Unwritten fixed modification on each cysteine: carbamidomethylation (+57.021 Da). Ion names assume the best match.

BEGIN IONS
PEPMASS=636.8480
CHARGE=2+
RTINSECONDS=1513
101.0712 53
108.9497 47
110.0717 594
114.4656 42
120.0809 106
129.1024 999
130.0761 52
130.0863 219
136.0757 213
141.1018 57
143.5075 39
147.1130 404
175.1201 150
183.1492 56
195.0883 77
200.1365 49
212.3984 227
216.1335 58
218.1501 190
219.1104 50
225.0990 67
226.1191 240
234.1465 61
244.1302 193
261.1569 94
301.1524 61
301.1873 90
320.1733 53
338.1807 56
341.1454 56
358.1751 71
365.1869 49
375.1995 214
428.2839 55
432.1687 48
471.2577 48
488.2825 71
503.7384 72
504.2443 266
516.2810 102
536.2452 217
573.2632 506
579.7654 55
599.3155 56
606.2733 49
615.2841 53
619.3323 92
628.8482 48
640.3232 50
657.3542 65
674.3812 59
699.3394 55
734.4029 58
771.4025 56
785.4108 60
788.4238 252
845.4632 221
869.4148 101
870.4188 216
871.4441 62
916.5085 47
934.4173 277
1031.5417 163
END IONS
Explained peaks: a2 at 101.07, y1-H2O at 129.10, y1-NH3 at 130.09, y1 at 147.11, y2-NH3 at 244.13, y2 at 261.16, int(NSV) at 301.15, y3-NH3 at 358.18, y3 at 375.20, y4-NH3 at 471.26, y4 at 488.28, y9^2 at 516.28, b6 at 599.32, y6-NH3 at 657.35, y6 at 674.38, y7-NH3 at 771.40, b8 at 785.41, y7 at 788.42, y8 at 916.51, y9 at 1031.54
Leading candidate: GAIDKNSVLNNK
Confidence: confident
Alternative assignments: none close
PTMs: none; Calculated monoisotopic mass: 1271.6834 Da; Precursor mass error: -1.5 ppm; Share of listed intensity explained: 39%; Bond coverage: 8 of 11; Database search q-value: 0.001; From protein: Putative component of 'biosynthetic module' domain-containing protein (CD630_16380, Q186J4); Position in protein: 360-371; Protein's organism: Clostridioides difficile; Residues the ladder does not order: G1-I3, S7-V8

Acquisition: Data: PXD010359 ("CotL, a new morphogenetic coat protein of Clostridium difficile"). In terms of species, the sample is from Clostridioides difficile 630. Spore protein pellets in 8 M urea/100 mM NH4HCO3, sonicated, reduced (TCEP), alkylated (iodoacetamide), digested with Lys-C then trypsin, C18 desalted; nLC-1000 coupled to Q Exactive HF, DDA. Sample conditions: strain: 630; material: spores; extract: total spore proteins, urea 8 M. Protease for the digest: trypsin. Data were collected with HCD fragmentation on Q Exactive HF.